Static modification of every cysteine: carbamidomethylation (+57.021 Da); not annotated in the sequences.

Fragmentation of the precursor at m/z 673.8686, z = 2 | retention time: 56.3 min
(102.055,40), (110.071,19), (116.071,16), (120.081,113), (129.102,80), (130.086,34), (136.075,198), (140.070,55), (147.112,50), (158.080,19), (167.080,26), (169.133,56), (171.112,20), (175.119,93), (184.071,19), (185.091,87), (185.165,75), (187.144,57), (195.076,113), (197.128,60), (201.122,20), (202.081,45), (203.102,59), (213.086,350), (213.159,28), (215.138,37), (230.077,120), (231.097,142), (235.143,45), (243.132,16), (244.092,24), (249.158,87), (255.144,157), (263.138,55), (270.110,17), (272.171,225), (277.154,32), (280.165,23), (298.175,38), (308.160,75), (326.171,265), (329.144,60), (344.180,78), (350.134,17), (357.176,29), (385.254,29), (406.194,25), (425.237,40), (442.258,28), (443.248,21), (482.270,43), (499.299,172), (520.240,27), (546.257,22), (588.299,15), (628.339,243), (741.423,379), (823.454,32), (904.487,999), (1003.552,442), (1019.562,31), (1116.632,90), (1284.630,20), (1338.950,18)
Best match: ETIVYIENIPR (confidence 0.99)
Modified residues: none
Theoretical neutral mass: 1345.7242 Da
Error: -1.1 ppm
Matched intensity: 79%
Source protein: PilZ domain-containing protein (HMPREF9195_01246, A0AA87NM36)
Protein positions: 171-181
Observed mass: 1345.723 Da
Marked peaks: a1 at 102.055, Imm-Y at 136.075, y1 at 175.119, internal IV-CO at 185.165, internal TI-CO at 187.144, internal TI-H2O at 197.128, a2 at 203.102, b2-H2O at 213.086, internal IV at 213.159, internal TI at 215.138, b2 at 231.097, internal VY-CO at 235.143, internal IE at 243.132, internal EN at 244.092, internal YI-CO at 249.158, y2-NH3 at 255.144, internal VY at 263.138, y2 at 272.171, internal YI at 277.154, b3-H2O at 326.171, b3 at 344.180, internal IEN at 357.176, y3 at 385.254, internal YIE at 406.194, b4-H2O at 425.237, b4 at 443.248, y4-NH3 at 482.270, y4 at 499.299, internal YIEN at 520.240, b5-H2O at 588.299, y5 at 628.339, y6 at 741.423, y7 at 904.487, y8 at 1003.552, y9 at 1116.632

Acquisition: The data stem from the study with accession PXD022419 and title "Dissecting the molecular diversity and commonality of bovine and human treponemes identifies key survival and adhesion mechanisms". Sample conditions: material: cell pellet. Digestion protease: trypsin. Instrument | Q Exactive.